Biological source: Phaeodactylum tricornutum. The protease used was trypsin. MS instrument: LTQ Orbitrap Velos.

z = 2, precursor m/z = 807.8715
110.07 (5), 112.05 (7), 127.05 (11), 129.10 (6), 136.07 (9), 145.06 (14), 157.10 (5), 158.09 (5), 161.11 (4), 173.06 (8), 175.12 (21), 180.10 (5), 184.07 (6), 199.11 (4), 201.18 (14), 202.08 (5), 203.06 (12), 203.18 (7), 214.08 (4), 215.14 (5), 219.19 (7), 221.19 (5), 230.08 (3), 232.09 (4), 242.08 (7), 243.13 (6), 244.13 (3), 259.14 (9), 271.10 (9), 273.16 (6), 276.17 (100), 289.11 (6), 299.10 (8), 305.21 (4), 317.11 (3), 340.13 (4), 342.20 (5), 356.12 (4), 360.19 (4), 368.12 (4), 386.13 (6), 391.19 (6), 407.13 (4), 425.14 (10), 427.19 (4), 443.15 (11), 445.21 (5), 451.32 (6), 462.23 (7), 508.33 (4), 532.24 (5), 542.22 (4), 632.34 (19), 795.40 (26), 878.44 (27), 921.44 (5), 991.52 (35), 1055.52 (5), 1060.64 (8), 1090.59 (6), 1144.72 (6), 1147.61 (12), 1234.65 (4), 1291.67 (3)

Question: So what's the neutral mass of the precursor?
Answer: From (m/z − 1.00728) × 2 we get 1613.728 Da.

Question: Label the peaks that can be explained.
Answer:
* 276.17 = y(2)
* 991.52 = y(9)-CH4SO
* 878.44 = y(8)-CH4SO
* 795.40 = y(7)
* 175.12 = y(1)
* 632.34 = y(6)
* 145.06 = a(2)
* 1147.61 = y(11)-CH4SO
* 443.15 = b(6)-H2O
* 259.14 = y(2)-NH3
* 136.07 = imm Y
* 173.06 = b(2)
* 299.10 = b(4)-H2O
* 462.23 = y(4)
* 242.08 = b(3)-H2O
* 289.11 = a(4)
* 386.13 = b(5)-H2O
* 129.10 = int. GV-CO
* 1090.59 = y(10)-CH4SO
* 391.19 = y(3)
* 184.07 = int. GSG-H2O
* 1055.52 = y(9)
* 157.10 = int. GV
* 202.08 = int. GSG
* 158.09 = y(1)-NH3
* 445.21 = y(4)-NH3
* 232.09 = a(3)
* 542.22 = b(7)-H2O
* 1234.65 = y(12)-CH4SO
* 244.13 = int. SGV
* 317.11 = b(4)
* 1291.67 = y(13)-CH4SO

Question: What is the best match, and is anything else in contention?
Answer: DGSGSGVLM[Oxidation]YGLADTR (confidence 0.99)